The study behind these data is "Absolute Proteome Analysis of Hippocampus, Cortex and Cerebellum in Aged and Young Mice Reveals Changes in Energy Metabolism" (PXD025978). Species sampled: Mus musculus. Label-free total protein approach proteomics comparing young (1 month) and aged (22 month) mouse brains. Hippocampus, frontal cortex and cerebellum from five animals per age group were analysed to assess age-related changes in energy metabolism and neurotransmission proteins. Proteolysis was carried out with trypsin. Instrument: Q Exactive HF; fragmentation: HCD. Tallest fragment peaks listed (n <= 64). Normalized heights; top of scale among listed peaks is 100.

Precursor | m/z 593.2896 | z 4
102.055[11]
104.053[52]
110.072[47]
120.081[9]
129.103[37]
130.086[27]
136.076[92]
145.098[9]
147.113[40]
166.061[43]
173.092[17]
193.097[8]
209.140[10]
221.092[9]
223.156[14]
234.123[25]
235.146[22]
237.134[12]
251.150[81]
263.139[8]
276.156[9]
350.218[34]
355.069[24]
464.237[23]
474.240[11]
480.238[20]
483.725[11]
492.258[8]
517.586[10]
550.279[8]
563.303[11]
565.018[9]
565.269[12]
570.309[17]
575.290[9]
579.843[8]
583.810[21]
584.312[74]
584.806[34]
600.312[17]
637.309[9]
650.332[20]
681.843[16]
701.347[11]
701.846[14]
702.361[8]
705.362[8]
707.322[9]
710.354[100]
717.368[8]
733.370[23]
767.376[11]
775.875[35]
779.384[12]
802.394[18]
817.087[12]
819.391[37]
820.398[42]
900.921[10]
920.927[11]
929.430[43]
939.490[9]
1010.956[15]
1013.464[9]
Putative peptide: IHVYGYSMGYGRAQHSVSTEK
Match confidence: very strong
Could also be: none found
Modifications: none | Monoisotopic mass: 2369.1223 Da | Explained intensity: 69% | Backbone bonds with an ion: 16 of 20 | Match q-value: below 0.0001 | Protein: 14 kDa phosphohistidine phosphatase (Phpt1, Q9DAK9) | Location: 87-107 | Organism: Mus musculus | Neutral mass: 2369.129 Da
Marked peaks: y_1 at 147.113, y_2 at 276.156, y_4 at 464.237, y_5 at 563.303, y_6 at 650.332, y_7 3+ at 263.139, y_11 2+ at 600.312, y_12 2+ at 681.843, y_13 2+ at 710.354, y_14 2+ at 775.875, y_14 3+ at 517.586, y_15 2+ at 819.391, y_16 2+ at 900.921, y_17 2+ at 929.430, y_18 2+ at 1010.956, y_20 4+ at 565.018, b_2 at 251.150, b_3 at 350.218, b_5 at 570.309, b_6 at 733.370, b_7 at 820.398, y_1-H2O at 129.103, y_1-NH3 at 130.086, y_13-H2O 2+ at 701.347, y_13-NH3 2+ at 701.846, y_17-NH3 2+ at 920.927, b_7-H2O at 802.394, a_2 at 223.156, YG-CO internal at 193.097, HV-CO internal at 209.140, YG internal at 221.092, HV internal at 237.134, Imm-E at 102.055, Imm-M at 104.053, Imm-H at 110.072, Imm-Y at 136.076, y_20 4+ 13C at 565.269